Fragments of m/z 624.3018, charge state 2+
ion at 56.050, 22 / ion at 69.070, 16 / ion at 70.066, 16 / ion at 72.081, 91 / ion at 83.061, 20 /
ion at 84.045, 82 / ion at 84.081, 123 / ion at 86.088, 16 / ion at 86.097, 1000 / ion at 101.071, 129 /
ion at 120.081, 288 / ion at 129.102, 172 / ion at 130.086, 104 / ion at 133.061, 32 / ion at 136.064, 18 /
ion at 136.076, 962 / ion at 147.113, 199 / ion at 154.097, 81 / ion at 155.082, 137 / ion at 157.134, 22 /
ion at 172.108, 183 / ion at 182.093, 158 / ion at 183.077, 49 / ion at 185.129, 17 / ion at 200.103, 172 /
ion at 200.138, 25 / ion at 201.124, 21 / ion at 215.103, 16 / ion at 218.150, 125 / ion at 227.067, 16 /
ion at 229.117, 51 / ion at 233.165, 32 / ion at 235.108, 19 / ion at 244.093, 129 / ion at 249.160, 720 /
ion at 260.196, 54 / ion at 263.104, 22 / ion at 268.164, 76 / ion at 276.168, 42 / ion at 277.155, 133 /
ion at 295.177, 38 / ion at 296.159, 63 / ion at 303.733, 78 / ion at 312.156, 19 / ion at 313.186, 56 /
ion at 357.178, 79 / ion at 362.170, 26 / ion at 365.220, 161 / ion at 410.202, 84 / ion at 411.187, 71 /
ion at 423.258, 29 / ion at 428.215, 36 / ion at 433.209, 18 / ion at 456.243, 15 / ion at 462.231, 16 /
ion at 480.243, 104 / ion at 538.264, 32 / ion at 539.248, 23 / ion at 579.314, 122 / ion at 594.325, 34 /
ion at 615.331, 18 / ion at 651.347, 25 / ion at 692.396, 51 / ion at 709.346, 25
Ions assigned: 86.097 imm(L/I); 136.076 imm(Y); 249.160 a2; 120.081 imm(F); 147.113 y1; 129.102 y1-H2O; 277.155 b2; 84.081 imm(K-NH3); 130.086 y1-NH3; 260.196 y2; 594.325 y5; 423.258 y3; 709.346 y6; 539.248 b4; 263.104 internal FD; 235.108 internal FD-CO
First choice: YLFDDNGYLK, probability 99%
Precursor mass error: +1.6 ppm; Cleavages seen: 6 of 9; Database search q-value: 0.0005; From protein: Glucan-binding domain (YG repeat) (R53137_KAKDMLNK_00481, A0ABM9MR43)
Probably mixed in: QAIDQIVDFAK, 2+, precursor 624.34. Ions: 200.103 b2; 218.150 y2; 313.186 b3; 365.220 y3; 428.215 b4; 480.243 y4; 579.314 y5; 692.396 y6

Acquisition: The sample comes from Fructobacillus tropaeoli. Experimental condition: strain: CRL 2034; material: cell-free extract; medium: MRSf; time: 24 h growth; extract: size-exclusion chromatography selenium peak fraction, trypsin digest. Cleavage enzyme: trypsin. Spectra from Q Exactive HF, fragmentation method HCD.